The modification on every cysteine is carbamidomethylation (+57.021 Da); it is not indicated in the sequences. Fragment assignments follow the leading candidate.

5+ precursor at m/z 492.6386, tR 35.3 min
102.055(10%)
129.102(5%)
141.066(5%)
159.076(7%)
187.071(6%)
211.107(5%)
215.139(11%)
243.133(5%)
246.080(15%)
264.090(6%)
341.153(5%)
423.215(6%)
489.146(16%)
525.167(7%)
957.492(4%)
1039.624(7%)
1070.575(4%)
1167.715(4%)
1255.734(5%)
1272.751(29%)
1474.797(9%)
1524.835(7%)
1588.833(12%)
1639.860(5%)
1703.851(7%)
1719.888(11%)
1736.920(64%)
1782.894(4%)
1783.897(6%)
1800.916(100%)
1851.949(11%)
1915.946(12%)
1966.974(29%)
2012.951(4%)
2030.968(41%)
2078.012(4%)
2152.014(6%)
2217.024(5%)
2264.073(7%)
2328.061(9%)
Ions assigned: y8 = 957.49 | y9 = 1070.58 | y13 = 1588.83 | y14 = 1703.85 | y15 = 1800.92 | y16 = 1915.95 | y17 = 2030.97 | y19 = 2217.02 | b2 = 243.13 | y13-CH4SO = 1524.84 | y14-CH4SO = 1639.86 | y15-CH4SO = 1736.92 | y15-H2O = 1782.89 | y15-NH3 = 1783.90 | y16-CH4SO = 1851.95 | y17-CH4SO = 1966.97 | y17-H2O = 2012.95 | y20-H2O = 2328.06 | a2 = 215.14 | int EG-CO = 159.08 | int EG = 187.07 | Imm-E = 102.06
Suggested sequence: LEGEDDPDRSM[Oxidation]KLSFRTRAYG, good
PTMs: oxidation on M11
Theoretical neutral mass: 2458.1547 Da
Precursor mass error: +0.8 ppm
Matched intensity: 70%
Residues whose order the peaks leave open: L1-E2, G3-E4, R9-K12, S14-G21

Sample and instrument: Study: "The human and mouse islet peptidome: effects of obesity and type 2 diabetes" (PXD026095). The study covers Homo sapiens and Mus musculus. No enzymatic digestion preceded the measurement of these peptides. The instrument was Q Exactive.